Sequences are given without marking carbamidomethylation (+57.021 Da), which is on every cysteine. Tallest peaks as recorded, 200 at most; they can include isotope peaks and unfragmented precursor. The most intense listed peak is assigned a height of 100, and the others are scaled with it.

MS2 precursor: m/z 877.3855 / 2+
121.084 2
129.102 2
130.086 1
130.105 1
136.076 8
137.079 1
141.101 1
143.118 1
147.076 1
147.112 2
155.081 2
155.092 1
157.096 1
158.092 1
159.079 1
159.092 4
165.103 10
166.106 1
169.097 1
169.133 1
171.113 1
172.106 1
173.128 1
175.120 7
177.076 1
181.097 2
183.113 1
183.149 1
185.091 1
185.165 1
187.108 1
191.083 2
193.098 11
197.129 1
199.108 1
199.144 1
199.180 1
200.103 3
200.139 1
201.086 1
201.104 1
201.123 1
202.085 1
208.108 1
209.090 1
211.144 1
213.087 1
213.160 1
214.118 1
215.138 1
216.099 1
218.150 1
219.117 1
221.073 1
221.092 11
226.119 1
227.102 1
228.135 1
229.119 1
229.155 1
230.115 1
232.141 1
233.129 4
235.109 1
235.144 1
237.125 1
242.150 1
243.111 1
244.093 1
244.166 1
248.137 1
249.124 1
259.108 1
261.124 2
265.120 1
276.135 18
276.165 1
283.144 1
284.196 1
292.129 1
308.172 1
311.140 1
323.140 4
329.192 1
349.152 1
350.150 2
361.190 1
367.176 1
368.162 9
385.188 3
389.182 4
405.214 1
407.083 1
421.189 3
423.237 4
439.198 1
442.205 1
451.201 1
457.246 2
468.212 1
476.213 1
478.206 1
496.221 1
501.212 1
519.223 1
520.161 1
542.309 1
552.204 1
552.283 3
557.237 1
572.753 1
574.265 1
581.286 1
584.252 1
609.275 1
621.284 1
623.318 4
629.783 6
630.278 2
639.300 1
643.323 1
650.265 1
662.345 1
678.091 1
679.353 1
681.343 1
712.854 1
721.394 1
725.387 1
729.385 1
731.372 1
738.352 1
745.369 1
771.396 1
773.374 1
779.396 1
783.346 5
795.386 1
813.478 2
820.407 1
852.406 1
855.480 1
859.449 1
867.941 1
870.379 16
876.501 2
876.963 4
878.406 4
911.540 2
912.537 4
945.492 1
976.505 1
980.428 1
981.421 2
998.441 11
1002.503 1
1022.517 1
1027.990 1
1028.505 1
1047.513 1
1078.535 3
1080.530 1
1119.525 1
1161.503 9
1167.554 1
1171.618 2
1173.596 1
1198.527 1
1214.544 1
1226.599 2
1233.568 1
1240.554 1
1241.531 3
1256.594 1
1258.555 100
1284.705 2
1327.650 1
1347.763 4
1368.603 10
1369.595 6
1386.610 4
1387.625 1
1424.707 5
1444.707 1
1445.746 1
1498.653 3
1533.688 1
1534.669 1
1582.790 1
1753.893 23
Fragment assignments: 175.120 y1, 276.165 y2, 423.237 y3, 552.283 y4, 623.318 y5, 783.346 y6, 870.379 y7, 998.441 y8, 1161.503 y9, 1258.555 y10, 629.783 y10++, 1386.610 y11, 1533.688 y12, 221.092 b2, 368.162 b3, 496.221 b4, 158.092 y1-NH3, 980.428 y8-H2O, 981.421 y8-NH3, 1240.554 y10-H2O, 1241.531 y10-NH3, 1368.603 y11-H2O, 350.150 b3-H2O, 478.206 b4-H2O, 193.098 a2, 201.086 AE internal, 216.099 QS internal, 226.119 QP internal, 233.129 PY-CO internal, 249.124 FT internal, 261.124 PY internal, 276.135 FQ internal, 283.144 YF-CO internal, 292.129 YQ internal, 311.140 YF internal, 389.182 QPY internal, 439.198 YFQ internal, 476.213 PYQS internal, 136.076 immonium Y, 137.079 immonium Y isotope, 1369.595 y11-H2O isotope, 1387.625 y11 isotope
Candidates, best first:
1. GYFQPYQSCAEFTR - very strong, 99%
Monoisotopic mass: 1752.7566 Da; Matched intensity: 60%; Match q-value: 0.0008; From protein: Catalase (katE, A0ABY3ZCM1); Neutral mass: 1752.756 Da

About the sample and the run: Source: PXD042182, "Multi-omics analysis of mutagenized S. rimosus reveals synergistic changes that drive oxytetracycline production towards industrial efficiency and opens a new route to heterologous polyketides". Taxonomy: Streptomyces rimosus subsp. rimosus. Recorded for this sample: material: cells. Proteolysis: trypsin. Recorded on Q Exactive HF. These are deconvoluted peaks, so an ion of higher charge, the precursor included, can appear at its 1+ m/z.